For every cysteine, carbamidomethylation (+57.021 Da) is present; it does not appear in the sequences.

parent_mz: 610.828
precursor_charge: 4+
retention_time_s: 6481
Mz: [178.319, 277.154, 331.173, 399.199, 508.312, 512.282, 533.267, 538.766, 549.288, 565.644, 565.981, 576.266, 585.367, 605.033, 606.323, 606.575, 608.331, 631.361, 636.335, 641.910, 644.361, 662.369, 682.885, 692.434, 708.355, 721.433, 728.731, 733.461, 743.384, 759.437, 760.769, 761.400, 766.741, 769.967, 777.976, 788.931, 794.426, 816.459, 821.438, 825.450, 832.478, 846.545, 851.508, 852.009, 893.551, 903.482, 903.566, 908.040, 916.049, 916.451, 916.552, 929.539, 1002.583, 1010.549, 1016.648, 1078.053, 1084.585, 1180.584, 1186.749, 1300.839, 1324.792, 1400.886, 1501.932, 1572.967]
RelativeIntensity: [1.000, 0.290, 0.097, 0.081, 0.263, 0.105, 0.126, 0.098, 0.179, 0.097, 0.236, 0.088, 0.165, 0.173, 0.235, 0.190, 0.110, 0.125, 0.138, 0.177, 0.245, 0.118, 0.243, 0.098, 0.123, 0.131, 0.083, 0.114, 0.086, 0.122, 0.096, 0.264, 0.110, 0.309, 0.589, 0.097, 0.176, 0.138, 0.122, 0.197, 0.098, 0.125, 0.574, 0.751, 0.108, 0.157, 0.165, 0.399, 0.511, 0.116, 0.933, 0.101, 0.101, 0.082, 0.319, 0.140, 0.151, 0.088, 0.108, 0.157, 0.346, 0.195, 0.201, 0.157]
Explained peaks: 606.323 [precursor-H2O⁴⁺], 606.575 [precursor-H2O⁴⁺ iso1], 631.361 [z12²⁺], 636.335 [c6], 682.885 [y13²⁺], 761.400 [z22³⁺], 766.741 [y22³⁺], 788.931 [z15²⁺], 825.450 [y16²⁺], 903.482 [z18²⁺], 1010.549 [z20²⁺], 1078.053 [c22²⁺], 1180.584 [c12]
Ranking: {"AADFTLTAGDLSNATLATFAGKRK": 0.90}
Modifications: none
Formula: C107H174N30O35
Monoisotopic mass: 2439.2758 Da
Explained intensity: 15%
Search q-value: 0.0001
Order not fixed by the main ion series: D3-F4, T5-L6, T7-A8, D10-L11, N13-K22, R23-K24

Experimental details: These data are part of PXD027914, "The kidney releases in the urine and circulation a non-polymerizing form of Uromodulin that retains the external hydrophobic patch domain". Recorded for this sample: organism: Homo sapiens; method: Orbitrap Fusion Lumos, trypsin digest, EThcD. Digestion protease: trypsin. Ions fragmented via EThcD.